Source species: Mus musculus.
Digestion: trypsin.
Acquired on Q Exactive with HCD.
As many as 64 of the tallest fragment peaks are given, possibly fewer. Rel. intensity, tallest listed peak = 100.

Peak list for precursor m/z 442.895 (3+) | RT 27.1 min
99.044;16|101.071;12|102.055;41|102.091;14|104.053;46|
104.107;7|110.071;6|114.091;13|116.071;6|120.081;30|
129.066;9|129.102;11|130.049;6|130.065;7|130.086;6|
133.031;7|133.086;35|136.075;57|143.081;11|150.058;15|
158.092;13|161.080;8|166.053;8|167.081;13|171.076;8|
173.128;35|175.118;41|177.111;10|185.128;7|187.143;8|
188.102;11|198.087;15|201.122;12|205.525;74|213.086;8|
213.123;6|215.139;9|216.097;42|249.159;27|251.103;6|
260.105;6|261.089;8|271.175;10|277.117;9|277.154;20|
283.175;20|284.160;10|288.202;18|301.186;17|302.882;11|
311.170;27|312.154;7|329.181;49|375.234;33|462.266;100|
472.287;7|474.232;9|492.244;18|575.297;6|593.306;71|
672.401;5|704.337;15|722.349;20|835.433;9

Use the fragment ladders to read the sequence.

Precursor neutral mass is 1325.663 Da (m/z 442.895, charge state 3+).

For the y series, read from the C-terminus and start from water plus a proton (19.018):
y1 175.118: +156.100 = R
y2 288.202: +113.084 = L/I
y3 375.234: +87.032 = S
y4 462.266: +87.032 = S
y5 593.306: +131.040 = M
y6 722.349: +129.043 = E
y7 835.433: +113.084 = L/I
Gap between the last y ion and the whole peptide (MH+): 491.24 = a gap that this step does not resolve

b series, N-terminal end first, starting from the mass of a proton (1.007):
b2 216.097: +215.090 = possibly N + T, or Q + S (order not shown)
b3 329.181: +113.084 = L/I
b4 492.244: +163.063 = Y

Together the steps give [215.090 Da]LYLEMSSLR, with each open stretch written as its mass. Any L could be I.

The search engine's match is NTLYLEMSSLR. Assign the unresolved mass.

215.090: NT, 215.091 by calculation
Its calculated mass is 1325.665 Da, and the precursor gives 1325.663.

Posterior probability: 0.99
Interpreted peaks: {"y4": 462.266, "y5": 593.306, "imm(Y)": 136.075, "b3": 329.181, "imm(M)": 104.053, "b2": 216.097, "y1": 175.118, "imm(E)": 102.055, "int(SL-CO)": 173.128, "y3": 375.234, "int(LY-CO)": 249.159, "b3-H2O": 311.170, "int(LY)": 277.154, "y6": 722.349, "b4": 492.244, "y2": 288.202, "a3": 301.186, "y6-H2O": 704.337, "b2-H2O": 198.087, "y1-NH3": 158.092, "int(SL)": 201.122, "a2": 188.102, "y2-NH3": 271.175, "int(TL)": 215.139, "y7": 835.433, "b4-H2O": 474.232, "int(TL-CO)": 187.143, "int(EM)": 261.089, "b3-NH3": 312.154, "y5-H2O": 575.297}